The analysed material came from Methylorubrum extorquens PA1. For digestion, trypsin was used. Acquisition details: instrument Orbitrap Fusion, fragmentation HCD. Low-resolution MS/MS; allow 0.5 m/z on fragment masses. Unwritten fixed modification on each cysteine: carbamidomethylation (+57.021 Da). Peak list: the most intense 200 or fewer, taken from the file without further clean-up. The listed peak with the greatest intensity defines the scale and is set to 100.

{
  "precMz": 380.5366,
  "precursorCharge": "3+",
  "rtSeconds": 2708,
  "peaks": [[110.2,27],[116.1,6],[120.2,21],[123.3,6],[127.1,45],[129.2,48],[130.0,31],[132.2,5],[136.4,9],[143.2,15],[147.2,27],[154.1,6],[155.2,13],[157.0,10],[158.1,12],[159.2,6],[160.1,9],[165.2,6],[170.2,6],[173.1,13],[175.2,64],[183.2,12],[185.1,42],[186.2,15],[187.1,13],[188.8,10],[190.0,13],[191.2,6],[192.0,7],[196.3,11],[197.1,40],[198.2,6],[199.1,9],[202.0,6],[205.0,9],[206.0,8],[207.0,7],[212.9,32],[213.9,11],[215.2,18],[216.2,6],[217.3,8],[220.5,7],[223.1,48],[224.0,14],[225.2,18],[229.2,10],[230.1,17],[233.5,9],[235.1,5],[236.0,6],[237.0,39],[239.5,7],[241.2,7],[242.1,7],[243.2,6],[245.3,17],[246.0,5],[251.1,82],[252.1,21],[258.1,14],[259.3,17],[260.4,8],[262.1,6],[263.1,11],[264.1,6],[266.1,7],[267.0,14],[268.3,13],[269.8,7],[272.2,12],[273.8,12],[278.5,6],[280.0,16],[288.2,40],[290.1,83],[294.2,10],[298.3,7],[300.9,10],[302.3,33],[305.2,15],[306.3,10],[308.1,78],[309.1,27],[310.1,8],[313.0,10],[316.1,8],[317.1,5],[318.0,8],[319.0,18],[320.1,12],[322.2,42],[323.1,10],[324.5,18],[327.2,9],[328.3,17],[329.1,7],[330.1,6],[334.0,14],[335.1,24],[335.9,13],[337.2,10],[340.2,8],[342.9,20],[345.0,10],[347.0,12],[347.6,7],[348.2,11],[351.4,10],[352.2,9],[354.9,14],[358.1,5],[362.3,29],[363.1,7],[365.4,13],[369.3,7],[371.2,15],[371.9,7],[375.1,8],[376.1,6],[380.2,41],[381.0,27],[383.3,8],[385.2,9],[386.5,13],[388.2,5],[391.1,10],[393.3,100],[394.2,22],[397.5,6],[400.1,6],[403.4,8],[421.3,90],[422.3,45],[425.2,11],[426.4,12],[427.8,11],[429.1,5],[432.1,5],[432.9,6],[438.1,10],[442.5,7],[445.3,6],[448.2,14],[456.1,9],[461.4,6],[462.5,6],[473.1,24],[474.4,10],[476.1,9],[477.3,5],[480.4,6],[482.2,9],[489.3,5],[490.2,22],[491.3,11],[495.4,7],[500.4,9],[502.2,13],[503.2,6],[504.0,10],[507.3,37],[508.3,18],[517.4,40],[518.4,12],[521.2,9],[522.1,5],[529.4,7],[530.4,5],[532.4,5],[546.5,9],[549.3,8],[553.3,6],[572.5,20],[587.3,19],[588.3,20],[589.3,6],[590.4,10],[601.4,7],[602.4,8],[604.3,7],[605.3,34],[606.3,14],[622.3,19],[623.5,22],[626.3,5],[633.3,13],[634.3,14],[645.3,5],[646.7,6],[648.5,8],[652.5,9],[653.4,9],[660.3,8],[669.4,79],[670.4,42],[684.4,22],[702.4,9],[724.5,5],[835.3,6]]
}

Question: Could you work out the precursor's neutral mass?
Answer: Neutral mass: 1138.588 Da; formula: (m/z − 1.00728) × 3.

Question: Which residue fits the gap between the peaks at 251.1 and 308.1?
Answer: The gap amounts to 57.0; the matching residue is glycine (G) at residue mass 57.0.

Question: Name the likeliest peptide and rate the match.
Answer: HLGLPDNAFR (confidence 99%)

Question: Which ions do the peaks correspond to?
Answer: y(1)+ = 175.2; y(3)++ = 197.1; a(2)+ = 223.1; b(2)+ = 251.1; b(3)-H2O+ = 290.1; b(3)+ = 308.1; y(2)+ = 322.2; y(3)+ = 393.3; y(3)+ M+1 = 394.2; b(4)+ = 421.3; y(4)+ = 507.3; y(5)+ = 622.3; b(6)+ = 633.3

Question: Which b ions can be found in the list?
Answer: b2, b3, b4 and b6.

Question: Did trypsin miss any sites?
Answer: No missed sites.